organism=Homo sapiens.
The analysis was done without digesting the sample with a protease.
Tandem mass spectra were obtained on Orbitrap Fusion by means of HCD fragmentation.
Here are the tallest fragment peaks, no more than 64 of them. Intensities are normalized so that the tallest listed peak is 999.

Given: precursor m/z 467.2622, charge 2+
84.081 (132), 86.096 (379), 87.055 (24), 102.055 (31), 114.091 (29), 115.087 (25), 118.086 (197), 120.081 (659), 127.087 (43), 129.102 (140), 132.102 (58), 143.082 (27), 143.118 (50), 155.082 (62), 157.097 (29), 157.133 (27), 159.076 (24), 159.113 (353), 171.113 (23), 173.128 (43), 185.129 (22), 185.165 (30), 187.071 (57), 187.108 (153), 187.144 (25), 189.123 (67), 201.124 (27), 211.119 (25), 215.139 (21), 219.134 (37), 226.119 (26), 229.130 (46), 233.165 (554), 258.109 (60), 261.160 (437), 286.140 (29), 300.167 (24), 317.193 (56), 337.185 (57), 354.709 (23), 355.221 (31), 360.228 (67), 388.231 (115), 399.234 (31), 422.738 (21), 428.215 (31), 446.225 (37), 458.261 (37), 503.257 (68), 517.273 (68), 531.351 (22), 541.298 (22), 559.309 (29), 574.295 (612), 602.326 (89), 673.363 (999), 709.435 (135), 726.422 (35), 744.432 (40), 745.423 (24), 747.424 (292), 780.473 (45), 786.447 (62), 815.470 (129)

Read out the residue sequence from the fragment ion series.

The uncharged mass of the precursor at m/z 467.2622 (2+) is 932.510 Da.

Reading the y ions from the C-terminus, with water plus a proton (19.018) as the start:
y(n) 317.193: +298.175 = an unread stretch
y(n) 388.231: +71.038 = A
y(n) 517.273: +129.042 = E
y(n) 574.295: +57.022 = G
y(n) 673.363: +99.068 = V
y(n) 786.447: +113.084 = L/I
End of the y ladder to MH+: 147.07 = F

Reading the b ions from the N-terminus, with a proton (1.007) as the start:
b2 261.160: +260.153 = maybe F + L/I; order not shown
b3 360.228: +99.068 = V

So far the sequence reads FLVGEA[gap 298.175], with masses in place of the unread parts. Read L as L or I.

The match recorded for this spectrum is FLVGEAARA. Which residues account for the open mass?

- ARA: calculated 298.175, observed 298.175
The peptide's calculated mass is 932.508 Da.

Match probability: 99%
Annotation:
mz,ion
86.10,imm(L/I)
102.06,imm(E)
115.09,internal AA-28
120.08,imm(F)
129.10,internal VG-28
143.08,internal AA
157.10,internal VG
159.08,internal GE-28
187.07,internal GE
229.13,y2-17
233.17,a2
258.11,internal GEA
261.16,b2
286.14,internal VGE
300.17,y3-17
317.19,y3
337.19,y7^2
360.23,b3
388.23,y4
422.74,b8^2
458.26,precursor-18^2
517.27,y5
574.30,y6
673.36,y7
786.45,y8